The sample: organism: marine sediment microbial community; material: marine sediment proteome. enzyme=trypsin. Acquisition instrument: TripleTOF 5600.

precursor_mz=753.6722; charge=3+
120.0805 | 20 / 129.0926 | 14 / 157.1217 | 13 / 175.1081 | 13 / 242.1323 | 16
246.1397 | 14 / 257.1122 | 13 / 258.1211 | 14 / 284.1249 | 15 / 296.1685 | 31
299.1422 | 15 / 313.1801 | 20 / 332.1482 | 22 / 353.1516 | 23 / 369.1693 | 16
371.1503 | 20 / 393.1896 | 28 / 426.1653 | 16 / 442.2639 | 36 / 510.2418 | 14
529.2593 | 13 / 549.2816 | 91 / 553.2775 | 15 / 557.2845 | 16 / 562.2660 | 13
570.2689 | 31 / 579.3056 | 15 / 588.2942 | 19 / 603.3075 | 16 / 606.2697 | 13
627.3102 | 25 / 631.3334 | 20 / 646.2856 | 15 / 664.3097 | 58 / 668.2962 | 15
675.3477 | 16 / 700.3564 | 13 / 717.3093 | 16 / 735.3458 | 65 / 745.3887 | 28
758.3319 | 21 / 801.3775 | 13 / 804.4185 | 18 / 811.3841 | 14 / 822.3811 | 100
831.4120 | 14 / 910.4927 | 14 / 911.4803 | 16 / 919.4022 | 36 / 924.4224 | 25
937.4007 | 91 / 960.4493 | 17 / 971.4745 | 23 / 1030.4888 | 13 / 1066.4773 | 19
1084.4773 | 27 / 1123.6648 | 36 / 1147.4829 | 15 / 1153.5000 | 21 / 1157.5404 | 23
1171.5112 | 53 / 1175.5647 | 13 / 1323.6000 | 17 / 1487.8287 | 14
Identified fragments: 120.0805 (Imm-F), 393.1896 (y3), 549.2816 (y5), 627.3102 (b6), 664.3097 (y6), 735.3458 (y7), 822.3811 (y8), 919.4022 (y9-18), 937.4007 (y9), 960.4493 (b9), 1066.4773 (y10-18), 1084.4773 (y10), 1153.5000 (y11-18), 1157.5404 (b11-18), 1171.5112 (y11)
Possible identities:
* ALQQEGMTTQSFDSADGVMSR - 99%
Modifications: none
Molecular formula: C91H147N27O36S2
Precursor error: +0.2 ppm
Matched intensity: 44%
Bonds covered: 10 of 20
Order not fixed by the main ion series: A1-G6, M7-T9, G17-V18, M19-R21